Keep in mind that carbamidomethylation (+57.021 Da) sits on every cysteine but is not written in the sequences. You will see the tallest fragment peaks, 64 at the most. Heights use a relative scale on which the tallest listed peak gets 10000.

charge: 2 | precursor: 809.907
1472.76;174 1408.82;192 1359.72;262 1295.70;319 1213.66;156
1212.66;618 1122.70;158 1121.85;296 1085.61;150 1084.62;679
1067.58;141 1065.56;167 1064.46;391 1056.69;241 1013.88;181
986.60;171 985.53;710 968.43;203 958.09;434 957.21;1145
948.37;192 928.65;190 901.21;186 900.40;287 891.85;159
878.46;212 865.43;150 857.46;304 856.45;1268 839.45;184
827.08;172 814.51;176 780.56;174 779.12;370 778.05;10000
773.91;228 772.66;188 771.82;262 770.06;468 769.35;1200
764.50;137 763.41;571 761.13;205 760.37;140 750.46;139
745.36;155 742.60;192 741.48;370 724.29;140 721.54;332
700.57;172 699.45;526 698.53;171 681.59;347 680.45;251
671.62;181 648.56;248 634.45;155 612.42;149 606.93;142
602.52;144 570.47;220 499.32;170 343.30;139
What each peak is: 634.45 = y5, 680.45 = b11++, 741.48 = b6, 742.60 = b6 M+1, 763.41 = y6, 764.50 = y6 M+1, 856.45 = b7, 857.46 = b7 M+1, 878.46 = y7, 968.43 = b8-NH3, 985.53 = b8, 986.60 = b8 M+1, 1056.69 = a9, 1084.62 = b9, 1085.61 = b9 M+1, 1212.66 = b10, 1213.66 = b10 M+1, 1359.72 = b11
Plausible peptides:
  NIRDLEDEVQM(ox)LK | high, 99%
PTMs: oxidation on M11
Calculated mass: 1617.8032 Da
Cleavages seen: 6 of 12
Protein match: ERC protein 2 (Erc2, Q6PH08)
Taxon: Mus musculus
Observed mass: 1617.799 Da

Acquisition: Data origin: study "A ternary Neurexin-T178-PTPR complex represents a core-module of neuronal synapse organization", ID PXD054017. The study covers Mus musculus and Rattus norvegicus. Conditions of this sample: material: brain membrane fraction; treatment: affinity purification with anti-NRX1A; method: Orbitrap Elite, CID top10. Protease used: trypsin. MS/MS fragmentation: CID. MS2 resolution: low (0.5 m/z tolerance).